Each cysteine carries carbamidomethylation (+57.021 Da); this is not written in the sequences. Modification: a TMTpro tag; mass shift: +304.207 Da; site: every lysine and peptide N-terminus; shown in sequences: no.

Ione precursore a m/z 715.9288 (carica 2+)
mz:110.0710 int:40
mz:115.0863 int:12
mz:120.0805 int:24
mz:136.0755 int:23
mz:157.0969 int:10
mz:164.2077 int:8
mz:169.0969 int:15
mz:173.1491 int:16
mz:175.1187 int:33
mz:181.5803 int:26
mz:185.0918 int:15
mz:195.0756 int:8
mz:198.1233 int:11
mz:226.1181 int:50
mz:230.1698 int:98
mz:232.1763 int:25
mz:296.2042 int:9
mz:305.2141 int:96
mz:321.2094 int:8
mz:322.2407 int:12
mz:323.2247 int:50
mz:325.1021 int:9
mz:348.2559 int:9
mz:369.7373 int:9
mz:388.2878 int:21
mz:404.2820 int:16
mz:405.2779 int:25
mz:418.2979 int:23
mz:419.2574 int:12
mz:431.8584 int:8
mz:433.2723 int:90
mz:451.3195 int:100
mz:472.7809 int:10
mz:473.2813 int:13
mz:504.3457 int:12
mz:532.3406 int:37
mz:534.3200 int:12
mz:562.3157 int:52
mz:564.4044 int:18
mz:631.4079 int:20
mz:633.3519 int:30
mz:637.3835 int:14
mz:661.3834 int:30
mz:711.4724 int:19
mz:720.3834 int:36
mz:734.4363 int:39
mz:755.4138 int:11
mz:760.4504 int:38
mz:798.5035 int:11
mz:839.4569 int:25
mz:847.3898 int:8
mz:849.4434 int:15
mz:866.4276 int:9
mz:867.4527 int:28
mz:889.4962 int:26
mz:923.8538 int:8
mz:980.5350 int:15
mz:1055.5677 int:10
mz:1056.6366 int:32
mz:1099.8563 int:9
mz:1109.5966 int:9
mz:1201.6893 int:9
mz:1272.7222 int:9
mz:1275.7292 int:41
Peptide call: QEASFLK
Posterior probability: 99%
Calculated monoisotopic mass: 1429.8426 Da
Explained intensity: 38%
Organism: Mus musculus
Neutral mass: 1429.843 Da
Interpreted peaks:
mz,ion
120.0805,imm. F
305.2141,whole tag
405.2779,a1
433.2723,b1
451.3195,y1
534.3200,a2
562.3157,b2
564.4044,y2
633.3519,b3
711.4724,y3
720.3834,b4
798.5035,y4
839.4569,a5
849.4434,b5-H2O
867.4527,b5
980.5350,b6

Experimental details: Sample organism: Mus musculus. The sample: material: chondrocytes; extract: total protein (unenriched); fraction: 07. Proteins were proteolysed with trypsin. Run on Orbitrap Fusion Lumos.